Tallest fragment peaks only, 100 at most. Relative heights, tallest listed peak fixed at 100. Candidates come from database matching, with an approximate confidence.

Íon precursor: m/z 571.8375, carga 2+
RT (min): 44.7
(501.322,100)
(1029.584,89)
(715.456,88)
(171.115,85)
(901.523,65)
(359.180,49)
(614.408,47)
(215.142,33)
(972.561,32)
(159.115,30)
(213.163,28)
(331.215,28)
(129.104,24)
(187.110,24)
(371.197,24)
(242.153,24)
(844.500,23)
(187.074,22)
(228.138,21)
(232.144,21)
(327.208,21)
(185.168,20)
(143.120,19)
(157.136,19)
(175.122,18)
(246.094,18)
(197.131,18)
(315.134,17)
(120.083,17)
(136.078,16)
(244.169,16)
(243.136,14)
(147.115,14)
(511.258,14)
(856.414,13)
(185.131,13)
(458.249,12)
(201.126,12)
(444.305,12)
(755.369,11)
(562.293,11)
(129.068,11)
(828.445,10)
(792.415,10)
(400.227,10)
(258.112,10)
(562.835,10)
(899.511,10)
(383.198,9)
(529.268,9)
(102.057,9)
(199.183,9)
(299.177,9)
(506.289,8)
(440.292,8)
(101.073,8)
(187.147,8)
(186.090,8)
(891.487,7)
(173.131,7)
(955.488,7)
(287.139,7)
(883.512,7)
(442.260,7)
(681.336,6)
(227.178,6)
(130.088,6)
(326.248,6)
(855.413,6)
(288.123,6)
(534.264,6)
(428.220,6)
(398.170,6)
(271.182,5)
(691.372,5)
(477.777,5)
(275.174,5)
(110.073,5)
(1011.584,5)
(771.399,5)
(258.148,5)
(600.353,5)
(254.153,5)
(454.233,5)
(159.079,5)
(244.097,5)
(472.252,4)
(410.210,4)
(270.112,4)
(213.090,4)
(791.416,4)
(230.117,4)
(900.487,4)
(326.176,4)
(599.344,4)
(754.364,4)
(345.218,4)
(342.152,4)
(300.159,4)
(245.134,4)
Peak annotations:
- y1 +R, 175.12
- y2 +G, 232.14
- y3 +V, 331.22
- y5 +GI, 501.32
- y6 +L, 614.41
- y7 +T, 715.46
- y8 +E, 844.50
- y9 +G, 901.52
- y10 +A, 972.56
- y11 +G, 1029.58
- b2 +IG, 171.12
- b3 +A, 242.15
- b4 +G, 299.18
- b5 +E, 428.22
- b6 +T, 529.27
- y9-H2O, 883.51
- y9-H2O²⁺, 442.26
- y10-H2O²⁺, 477.78
- y11-H2O²⁺, 506.29
- b5-H2O, 410.21
- b6-H2O, 511.26
- a2, 143.12
- a4, 271.18
- a5, 400.23
- prec-H2O²⁺, 562.84
- int(GA-CO), 101.07
- int(GA), 129.07
- int(GE-CO), 159.08
- int(IV-CO), 185.17
- int(GAG), 186.09
- int(GE), 187.07
- int(TL-CO), 187.15
- int(TL-H2O), 197.13
- int(IV), 213.16
- int(TL), 215.14
- int(AGE), 258.11
- int(GET-H2O), 270.11
- int(GET), 288.12
- int(GAGE), 315.13
- int(GIVG), 327.21
- imm E, 102.06
ID: IGAGETLGIVGR - 0.99
Calculated mass: 1141.6455 Da
Precursor mass error: +13.1 ppm
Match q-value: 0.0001

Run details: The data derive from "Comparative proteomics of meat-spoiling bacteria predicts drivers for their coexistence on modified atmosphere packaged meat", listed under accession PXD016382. Sample details: material: bacterial cells; medium: meat simulation medium; time: exponential growth phase. Digest: trypsin. Recorded with HCD fragmentation (instrument: Q Exactive HF-X).